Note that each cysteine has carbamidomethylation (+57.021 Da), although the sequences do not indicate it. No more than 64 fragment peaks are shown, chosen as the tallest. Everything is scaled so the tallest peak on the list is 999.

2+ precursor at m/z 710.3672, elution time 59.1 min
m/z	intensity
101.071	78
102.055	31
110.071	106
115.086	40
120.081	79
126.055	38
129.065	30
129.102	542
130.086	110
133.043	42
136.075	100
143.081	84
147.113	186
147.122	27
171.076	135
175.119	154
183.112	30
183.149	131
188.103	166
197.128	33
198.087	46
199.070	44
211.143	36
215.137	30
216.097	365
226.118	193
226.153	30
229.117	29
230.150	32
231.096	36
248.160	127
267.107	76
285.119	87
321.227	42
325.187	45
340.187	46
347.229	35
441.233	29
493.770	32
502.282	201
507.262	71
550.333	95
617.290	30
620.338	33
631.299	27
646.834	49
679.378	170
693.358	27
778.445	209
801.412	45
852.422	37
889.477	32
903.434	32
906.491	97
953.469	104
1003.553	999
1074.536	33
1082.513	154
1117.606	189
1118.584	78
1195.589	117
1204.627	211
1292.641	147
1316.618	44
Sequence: NTSNPQVEYIVR - near certain, 99%
Theoretical neutral mass: 1418.7154 Da
Matched intensity: 54%
Bonds covered: 8 of 11
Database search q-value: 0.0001
Protein: TTC26 (MEDL_55745, A0A8S3UCS2)
Organism: Mytilus edulis
Observed mass: 1418.720 Da
Assignments: immonium Q 101.071; immonium E 102.055; immonium Y 136.075; y1 175.119; a2 188.103; b2-H2O 198.087; b2-NH3 199.070; b2 216.097; internal PQ 226.118; internal VE 229.117; b3-H2O 285.119; internal PQV 325.187; y8-NH3++ 493.770; y8++ 502.282; y4 550.333; internal PQVEY 617.290; y5 679.378; y6 778.445; y7-NH3 889.477; y7 906.491; y8 1003.553; y9 1117.606; y10 1204.627

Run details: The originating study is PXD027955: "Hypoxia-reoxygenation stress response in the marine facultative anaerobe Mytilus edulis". The sample is from Mytilus edulis. Sample conditions: material: digestive gland mitochondria; extract: phosphoprotein enrichment; treatment: hypoxia-reoxygenation (10 min anoxia, 15 min reoxygenation). Digested with trypsin. Measurements were performed with Q Exactive as the instrument.